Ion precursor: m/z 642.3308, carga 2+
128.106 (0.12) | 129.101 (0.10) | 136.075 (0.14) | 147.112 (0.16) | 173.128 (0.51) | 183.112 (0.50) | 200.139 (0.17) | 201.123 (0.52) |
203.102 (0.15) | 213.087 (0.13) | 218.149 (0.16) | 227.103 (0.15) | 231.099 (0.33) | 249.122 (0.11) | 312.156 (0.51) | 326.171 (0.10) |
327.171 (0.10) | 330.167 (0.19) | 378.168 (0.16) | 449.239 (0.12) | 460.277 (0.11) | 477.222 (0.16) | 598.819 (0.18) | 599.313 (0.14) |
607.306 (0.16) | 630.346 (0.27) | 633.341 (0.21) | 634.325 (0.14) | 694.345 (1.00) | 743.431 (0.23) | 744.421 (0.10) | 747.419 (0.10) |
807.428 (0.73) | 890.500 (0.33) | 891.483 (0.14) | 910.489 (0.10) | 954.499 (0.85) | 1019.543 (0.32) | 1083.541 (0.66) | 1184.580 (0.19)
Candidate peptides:
1. VTEFLSM[+15.9949]ELAK: confident, 99%
Modifications: oxidation on M7; Bond coverage: 9 of 10; Precursor neutral mass: 1282.647 Da
Annotation:
147.112 y1 +K
218.149 y2 +A
460.277 y4 +EL
607.306 y5 +M[+15.9949]
694.345 y6 +S
807.428 y7 +L
954.499 y8 +F
1083.541 y9 +E
1184.580 y10 +T
201.123 b2 +VT
330.167 b3 +E
129.101 y1-H2O
200.139 y2-H2O
630.346 y6-CH4SO
743.431 y7-CH4SO
890.500 y8-CH4SO
1019.543 y9-CH4SO
183.112 b2-H2O
312.156 b3-H2O
173.128 a2
203.102 TE-CO internal
213.087 TE-H2O internal
231.099 TE internal
378.168 TEF internal

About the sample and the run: Sample details: organism: Saccharomyces cerevisiae. Protease for the digest: trypsin. MS2 fragmentation method: HCD.